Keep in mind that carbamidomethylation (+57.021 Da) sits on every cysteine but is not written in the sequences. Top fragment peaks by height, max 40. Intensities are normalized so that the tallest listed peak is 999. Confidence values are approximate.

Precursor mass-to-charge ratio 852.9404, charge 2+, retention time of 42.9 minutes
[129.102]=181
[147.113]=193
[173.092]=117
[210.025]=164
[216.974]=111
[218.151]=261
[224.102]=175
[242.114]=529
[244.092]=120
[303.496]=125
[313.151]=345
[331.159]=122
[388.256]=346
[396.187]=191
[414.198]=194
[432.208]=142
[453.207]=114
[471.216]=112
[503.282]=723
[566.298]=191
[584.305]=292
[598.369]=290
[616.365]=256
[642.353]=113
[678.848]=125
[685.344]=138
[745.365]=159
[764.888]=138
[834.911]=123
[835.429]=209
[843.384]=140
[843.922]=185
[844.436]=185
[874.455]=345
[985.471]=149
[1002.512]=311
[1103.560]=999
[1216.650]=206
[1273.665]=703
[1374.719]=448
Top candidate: GTTATGLTEQELDGIAK
Confidence in the match: very strong, 98%
PTMs: none | Chemical formula: C71H121N19O29 | Precursor mass error: +5.0 ppm | Explained intensity: 71% | Backbone bonds with an ion: 10 of 16 | Measured neutral mass: 1703.866 Da | Stretches of unproven order: G1-A4, E9-E11, G14-I15
Explained peaks: 147.11 (y(1)), 218.15 (y(2)), 388.26 (y(4)), 503.28 (y(5)), 616.37 (y(6)), 1002.51 (y(9)), 1103.56 (y(10)), 1216.65 (y(11)), 1273.67 (y(12)), 1374.72 (y(13)), 331.16 (b(4)), 432.21 (b(5)), 129.10 (y(1)-H2O), 678.85 (y(13)-H2O++), 764.89 (y(15)-H2O++), 242.11 (b(3)-H2O), 313.15 (b(4)-H2O), 414.20 (b(5)-H2O), 471.22 (b(6)-H2O), 584.31 (b(7)-H2O), 685.34 (b(8)-H2O), 843.92 (prec-H2O++), 173.09 (internal TA)

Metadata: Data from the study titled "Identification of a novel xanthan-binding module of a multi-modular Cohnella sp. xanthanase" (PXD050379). The origin of the sample is Cohnella sp. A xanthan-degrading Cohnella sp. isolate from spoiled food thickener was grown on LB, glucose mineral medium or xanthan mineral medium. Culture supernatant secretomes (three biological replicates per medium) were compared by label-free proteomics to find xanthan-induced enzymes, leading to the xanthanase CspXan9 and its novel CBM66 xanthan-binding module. Proteolysis: trypsin. Note that the data were acquired on Q Exactive HF with HCD fragmentation.